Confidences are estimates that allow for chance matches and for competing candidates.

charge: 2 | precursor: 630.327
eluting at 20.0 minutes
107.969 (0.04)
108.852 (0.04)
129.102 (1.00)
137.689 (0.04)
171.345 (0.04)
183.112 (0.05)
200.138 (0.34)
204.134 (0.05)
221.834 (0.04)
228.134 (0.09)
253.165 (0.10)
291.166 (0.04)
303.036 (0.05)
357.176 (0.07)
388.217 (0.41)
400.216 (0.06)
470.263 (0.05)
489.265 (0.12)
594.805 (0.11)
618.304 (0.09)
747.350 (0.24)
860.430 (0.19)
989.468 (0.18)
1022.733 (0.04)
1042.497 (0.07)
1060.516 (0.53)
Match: AKAEIEETPSGK
Chance of being right: 0.99
Runners-up: none close
Chemical formula: C53H90N14O21; Calculated monoisotopic mass: 1258.6405 Da; Explained intensity: 88%; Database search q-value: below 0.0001; Protein: DNA gyrase subunit A (gyrA, A0ABM5M3A3); Location: 245-256; Residues whose order the peaks leave open: G11-K12
Identified fragments:
- 129.10: y1-H2O
- 183.11: b2-NH3
- 200.14: b2
- 204.13: y2
- 253.17: b3-H2O
- 291.17: y3
- 388.22: y4
- 400.22: b4
- 489.27: y5
- 594.81: y11++
- 618.30: y6
- 747.35: y7
- 860.43: y8
- 989.47: y9
- 1042.50: y10-H2O
- 1060.52: y10

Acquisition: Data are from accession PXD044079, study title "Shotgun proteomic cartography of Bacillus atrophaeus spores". Sample from Bacillus atrophaeus ATCC 9372. The sample: strain: ATCC 9372; material: spores; extract: SDS-PAGE single band, trypsin digest. The peptides result from digestion with trypsin. Source instrument: Q Exactive HF.